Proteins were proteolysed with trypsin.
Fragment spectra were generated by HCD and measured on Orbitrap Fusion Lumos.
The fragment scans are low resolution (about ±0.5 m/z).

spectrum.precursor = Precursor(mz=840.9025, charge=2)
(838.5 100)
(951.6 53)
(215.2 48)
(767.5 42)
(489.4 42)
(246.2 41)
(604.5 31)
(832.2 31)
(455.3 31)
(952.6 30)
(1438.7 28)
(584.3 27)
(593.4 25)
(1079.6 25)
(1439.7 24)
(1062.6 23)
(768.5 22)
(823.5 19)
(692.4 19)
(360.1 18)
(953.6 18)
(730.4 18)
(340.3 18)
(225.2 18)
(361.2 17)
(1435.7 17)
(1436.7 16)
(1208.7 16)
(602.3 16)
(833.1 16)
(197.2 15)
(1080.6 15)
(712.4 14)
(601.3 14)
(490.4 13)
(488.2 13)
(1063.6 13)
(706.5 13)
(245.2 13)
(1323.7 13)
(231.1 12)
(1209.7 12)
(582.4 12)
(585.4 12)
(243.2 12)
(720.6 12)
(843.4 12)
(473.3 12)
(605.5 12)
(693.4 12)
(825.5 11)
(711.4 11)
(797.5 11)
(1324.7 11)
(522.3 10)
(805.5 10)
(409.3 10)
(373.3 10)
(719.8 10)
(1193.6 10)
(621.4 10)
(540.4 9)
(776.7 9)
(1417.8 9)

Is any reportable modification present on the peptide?
No, nothing to report.

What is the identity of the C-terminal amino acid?
Lysine (K).

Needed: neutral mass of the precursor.
1679.790 Da, i.e. (m/z − 1.00728) × 2.

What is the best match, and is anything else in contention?
ELDDEQIAYDKDVK
Confidence: 99%
Competing matches: nothing close

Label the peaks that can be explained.
y(2) = 246.2, y(4) = 489.4, y(5) = 604.5, y(6) = 767.5, y(7) = 838.5, y(8) = 951.6, y(9) = 1079.6, y(9)²⁺ = 540.4, y(10) = 1208.7, y(11) = 1323.7, y(12) = 1438.7, y(13)²⁺ = 776.7, b(2) = 243.2, b(4) = 473.3, b(5) = 602.3, b(6) = 730.4, b(7) = 843.4, b(12) = 1435.7, y(9)-NH3 = 1062.6, b(2)-H2O = 225.2, b(3)-H2O = 340.3, b(4)-H2O = 455.3, b(5)-H2O = 584.3, b(6)-H2O = 712.4, b(7)-H2O = 825.5, b(12)-H2O = 1417.8, a(2) = 215.2, p-H2O²⁺ = 832.2, y(4) M+1 = 490.4, b(5)-H2O M+1 = 585.4, y(5) M+1 = 605.5, y(6) M+1 = 768.5, y(8) M+1 = 952.6, y(9)-NH3 M+1 = 1063.6, y(9) M+1 = 1080.6, y(10) M+1 = 1209.7, y(11) M+1 = 1324.7, b(12) M+1 = 1436.7, y(12) M+1 = 1439.7

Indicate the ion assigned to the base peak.
You are looking at y(7) at m/z 838.5, which corresponds to the last 7 residues (AYDKDVK), charge 1+.

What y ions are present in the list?
y2, y4, y5, y6, y7, y8, y9, y10, y11, y12 and y13.